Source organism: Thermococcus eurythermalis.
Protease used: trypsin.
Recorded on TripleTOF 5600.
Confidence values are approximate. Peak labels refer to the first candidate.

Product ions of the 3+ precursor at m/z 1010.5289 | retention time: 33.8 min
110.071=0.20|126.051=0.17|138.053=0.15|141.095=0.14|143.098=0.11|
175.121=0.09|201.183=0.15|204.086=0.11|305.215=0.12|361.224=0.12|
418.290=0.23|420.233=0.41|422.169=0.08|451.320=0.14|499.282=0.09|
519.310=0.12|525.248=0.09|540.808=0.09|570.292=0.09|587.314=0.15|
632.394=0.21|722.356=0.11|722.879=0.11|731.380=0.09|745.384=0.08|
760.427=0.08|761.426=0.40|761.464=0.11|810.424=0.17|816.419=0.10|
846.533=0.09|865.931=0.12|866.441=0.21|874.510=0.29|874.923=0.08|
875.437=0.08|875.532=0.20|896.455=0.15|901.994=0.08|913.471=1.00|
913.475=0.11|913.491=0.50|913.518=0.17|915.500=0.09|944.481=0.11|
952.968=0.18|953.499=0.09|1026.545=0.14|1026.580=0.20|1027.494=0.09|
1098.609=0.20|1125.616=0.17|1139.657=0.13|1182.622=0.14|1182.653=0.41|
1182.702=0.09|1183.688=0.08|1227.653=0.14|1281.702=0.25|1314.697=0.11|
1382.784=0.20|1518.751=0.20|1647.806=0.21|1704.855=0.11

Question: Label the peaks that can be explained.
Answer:
m/z 420.233: b1+
m/z 1182.653: y12+
m/z 761.426: b4+
m/z 874.510: b5+
m/z 1281.702: y13+
m/z 1647.806: b12+
m/z 632.394: b3+
m/z 1098.609: b7+
m/z 110.071: imm H
m/z 1382.784: y14+
m/z 1518.751: b11+
m/z 952.968: b15++
m/z 1125.616: y11+
m/z 587.314: y5+
m/z 896.455: y9-NH3+
m/z 1227.653: b8-H2O+
m/z 1026.545: y10+
m/z 865.931: b13-H2O++
m/z 305.215: intact tag
m/z 361.224: y3+
m/z 519.310: b2+
m/z 913.475: y9+
m/z 1314.697: b9-H2O+
m/z 816.419: y8+
m/z 175.121: y1+
m/z 540.808: b7-H2O++
m/z 570.292: y5-NH3+
m/z 731.380: b10++
m/z 745.384: y7+
m/z 874.923: b13++

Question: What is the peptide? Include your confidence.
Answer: {"(itraq8)-DVLELHSFSEGETVGVIPAGTPESVR": "high"}